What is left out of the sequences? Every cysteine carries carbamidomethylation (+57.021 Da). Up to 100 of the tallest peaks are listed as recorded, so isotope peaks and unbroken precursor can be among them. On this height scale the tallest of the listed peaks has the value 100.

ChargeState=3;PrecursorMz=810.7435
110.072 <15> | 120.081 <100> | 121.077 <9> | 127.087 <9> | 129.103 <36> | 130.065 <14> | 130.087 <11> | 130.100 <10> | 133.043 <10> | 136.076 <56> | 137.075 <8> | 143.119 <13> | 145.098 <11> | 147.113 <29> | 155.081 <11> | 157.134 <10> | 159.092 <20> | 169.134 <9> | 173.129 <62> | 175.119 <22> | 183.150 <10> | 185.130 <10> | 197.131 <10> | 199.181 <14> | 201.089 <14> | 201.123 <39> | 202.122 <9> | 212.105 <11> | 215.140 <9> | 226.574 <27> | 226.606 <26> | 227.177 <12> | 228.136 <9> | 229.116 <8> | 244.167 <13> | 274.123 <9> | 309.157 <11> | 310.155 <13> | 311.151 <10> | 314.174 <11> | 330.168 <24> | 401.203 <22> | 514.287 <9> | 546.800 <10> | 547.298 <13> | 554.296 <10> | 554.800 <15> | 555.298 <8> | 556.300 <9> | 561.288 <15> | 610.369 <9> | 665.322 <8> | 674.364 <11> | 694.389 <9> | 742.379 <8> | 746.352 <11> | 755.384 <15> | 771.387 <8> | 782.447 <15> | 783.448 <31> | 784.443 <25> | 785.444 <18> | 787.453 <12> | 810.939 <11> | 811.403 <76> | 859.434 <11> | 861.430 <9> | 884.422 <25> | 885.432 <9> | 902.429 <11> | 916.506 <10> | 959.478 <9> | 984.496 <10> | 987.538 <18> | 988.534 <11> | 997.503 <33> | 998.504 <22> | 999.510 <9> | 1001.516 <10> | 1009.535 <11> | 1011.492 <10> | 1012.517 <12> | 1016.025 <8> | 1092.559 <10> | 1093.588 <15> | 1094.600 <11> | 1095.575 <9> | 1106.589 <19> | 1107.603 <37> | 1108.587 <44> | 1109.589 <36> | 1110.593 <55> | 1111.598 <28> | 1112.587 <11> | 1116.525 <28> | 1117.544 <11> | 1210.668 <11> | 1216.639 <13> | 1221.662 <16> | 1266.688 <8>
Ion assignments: imm H = 110.07; imm F = 120.08; imm C(cam) = 133.04; a2+ = 173.13; y1+ = 175.12; b2+ = 201.12; internal LEA = 314.17; b3+ = 330.17; b4+ = 401.20; b5+ = 514.29; y9-H2O++ = 546.80; y9-NH3++ = 547.30; y6+ = 755.38; y13++ = 771.39; y7+ = 884.42; y7+ isotope = 885.43; y15++ = 902.43; y8+ = 997.50; y8+ isotope = 998.50; y8+ 2nd isotope = 999.51; y9-H2O+ = 1092.56; y9-NH3+ = 1093.59; y9-NH3+ isotope = 1094.60; y9+ = 1110.59; y9+ isotope = 1111.60; y11+ = 1266.69
Proposed peptide: SLEALIFDCDGVILESENLHR [almost certain]
Modifications: only the fixed ones | Theoretical neutral mass: 2429.1897 Da | Matched intensity: 34% | Backbone bonds with an ion: 12 of 20 | Neutral mass: 2429.209 Da | Order not fixed by the main ion series: S1-L2, F7-D8, C9-D10, G11-V12, S16-H20
Apparently also in the isolation window: KETNLCLAADVGTAAELLDIADK, 3+, precursor 811.08. Ions: y1+ = 147.11; y5+ = 561.29; b6+ = 746.35; y7+ = 787.45; b7+ = 859.43; y8+ = 916.51; y9+ = 987.54; b9+ = 1001.52; y12+ = 1216.64

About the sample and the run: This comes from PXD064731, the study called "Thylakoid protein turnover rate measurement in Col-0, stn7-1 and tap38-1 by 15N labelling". The sample comes from Arabidopsis thaliana. Sample details: strain: Col-0; genotype: wild type; treatment: 15N metabolic labelling. The proteins had been digested by trypsin. Instrument: Orbitrap Exploris 240; fragmentation: HCD.